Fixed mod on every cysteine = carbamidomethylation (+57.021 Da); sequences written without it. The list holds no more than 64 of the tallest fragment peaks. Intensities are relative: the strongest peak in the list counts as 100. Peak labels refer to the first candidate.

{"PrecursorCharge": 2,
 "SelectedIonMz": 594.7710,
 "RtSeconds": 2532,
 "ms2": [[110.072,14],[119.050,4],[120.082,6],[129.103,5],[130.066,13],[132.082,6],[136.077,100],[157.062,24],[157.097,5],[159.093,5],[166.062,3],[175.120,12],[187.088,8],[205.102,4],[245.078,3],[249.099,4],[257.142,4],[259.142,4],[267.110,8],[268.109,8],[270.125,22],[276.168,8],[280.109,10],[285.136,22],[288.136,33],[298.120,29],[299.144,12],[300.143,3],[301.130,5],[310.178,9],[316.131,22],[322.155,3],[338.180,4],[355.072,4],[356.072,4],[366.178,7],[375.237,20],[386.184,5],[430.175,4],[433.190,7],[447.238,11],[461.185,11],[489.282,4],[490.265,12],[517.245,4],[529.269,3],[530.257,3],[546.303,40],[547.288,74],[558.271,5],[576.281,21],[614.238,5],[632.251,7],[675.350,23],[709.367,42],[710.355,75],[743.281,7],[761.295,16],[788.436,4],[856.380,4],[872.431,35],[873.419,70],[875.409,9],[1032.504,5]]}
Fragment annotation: 136.077 imm Y | 159.093 imm W | 175.120 y1+ | 259.142 y2-NH3+ | 276.168 y2+ | 288.136 a2+ | 298.120 b2-H2O+ | 316.131 b2+ | 375.237 y3+ | 461.185 b3-H2O+ | 490.265 y4+ | 530.257 y8++ | 547.288 y5+ | 710.355 y6+ | 856.380 y7-NH3+ | 873.419 y7+
Ranking: {"EWYYGN[+0.9840]VTR": "very strong, 99%"}
Share of listed intensity explained: 50% | From protein: Cytoplasmic protein NCK2 (NCK2, O43639) | Residues: 284-292 | Taxon: Homo sapiens | Precursor neutral mass: 1187.527 Da

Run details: Sample origin: Homo sapiens. The digestion used trypsin. Fragmentation: HCD.